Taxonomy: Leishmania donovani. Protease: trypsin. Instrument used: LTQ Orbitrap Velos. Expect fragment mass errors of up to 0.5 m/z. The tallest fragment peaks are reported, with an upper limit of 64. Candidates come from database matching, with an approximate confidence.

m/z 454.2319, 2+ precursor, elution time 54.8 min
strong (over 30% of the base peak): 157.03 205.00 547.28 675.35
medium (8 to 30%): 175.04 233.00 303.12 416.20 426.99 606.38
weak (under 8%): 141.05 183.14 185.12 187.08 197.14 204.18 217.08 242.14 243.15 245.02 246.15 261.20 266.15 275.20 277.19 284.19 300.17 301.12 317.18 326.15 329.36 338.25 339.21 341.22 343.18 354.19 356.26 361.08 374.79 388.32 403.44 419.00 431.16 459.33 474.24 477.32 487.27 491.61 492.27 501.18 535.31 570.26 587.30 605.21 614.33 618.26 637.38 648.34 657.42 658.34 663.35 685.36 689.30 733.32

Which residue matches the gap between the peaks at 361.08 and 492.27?
The interval measures 131.19 and matches methionine (M), residue mass 131.04.

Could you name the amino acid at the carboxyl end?
Arginine, i.e. R.

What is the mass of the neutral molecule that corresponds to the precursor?
M = (m/z − 1.00728) × 2 = 906.449 Da.

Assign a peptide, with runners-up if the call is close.
TMQMLQR
Reliability: 99%

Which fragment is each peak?
- y1, 175.04
- y2, 303.12
- y3, 416.20
- y4, 547.28
- y5, 675.35
- b2, 233.00
- b3, 361.08
- b4, 492.27
- b5, 605.21
- b6, 733.32
- y1-H2O, 157.03
- y5-NH3, 658.34
- b3-H2O, 343.18
- b5-H2O, 587.30
- a2, 205.00

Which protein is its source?
40S ribosomal protein S17, putative (CGC20_12800, E9BJZ5), residues 105 to 111 (other genes whose proteins hold it: 1).